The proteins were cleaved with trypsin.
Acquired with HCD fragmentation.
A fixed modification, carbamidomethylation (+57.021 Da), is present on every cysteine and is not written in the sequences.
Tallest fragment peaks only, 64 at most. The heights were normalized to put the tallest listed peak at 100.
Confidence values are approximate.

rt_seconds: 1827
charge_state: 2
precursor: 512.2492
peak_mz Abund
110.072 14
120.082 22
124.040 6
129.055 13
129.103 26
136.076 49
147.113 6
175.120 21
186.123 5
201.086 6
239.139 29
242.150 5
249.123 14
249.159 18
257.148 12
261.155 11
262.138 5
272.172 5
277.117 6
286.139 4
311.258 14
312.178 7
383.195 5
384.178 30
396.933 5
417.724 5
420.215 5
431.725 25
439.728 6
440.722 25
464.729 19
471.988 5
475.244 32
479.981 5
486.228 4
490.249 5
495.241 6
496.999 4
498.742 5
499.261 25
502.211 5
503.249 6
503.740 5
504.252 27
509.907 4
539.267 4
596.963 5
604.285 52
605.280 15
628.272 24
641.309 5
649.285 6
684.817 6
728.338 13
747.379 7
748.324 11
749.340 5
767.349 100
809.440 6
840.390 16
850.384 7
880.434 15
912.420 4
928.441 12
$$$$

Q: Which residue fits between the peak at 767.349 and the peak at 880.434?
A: Observed 113.085, residue mass 113.084, matched to leucine or isoleucine (L/I).

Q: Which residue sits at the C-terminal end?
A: R (arginine).

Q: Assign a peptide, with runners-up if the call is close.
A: [Acetyl]-TIYEYHR, 99%

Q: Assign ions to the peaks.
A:
H immonium 110.072
Y immonium 136.076
y1 175.120
b2-H2O 239.139
b2 257.148
y2 312.178
y5(2+) 384.178
b3 420.215
y6(2+) 440.722
y3 475.244
prec-H2O(2+) 503.249
prec-NH3(2+) 503.740
y4 604.285
y5-H2O 749.340
y5 767.349
y6 880.434

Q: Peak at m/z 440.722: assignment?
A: Ion y6(2+) is the peak at m/z 440.722: the last 6 residues (IYEYHR), charge 2+.

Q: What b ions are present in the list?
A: b2 and b3.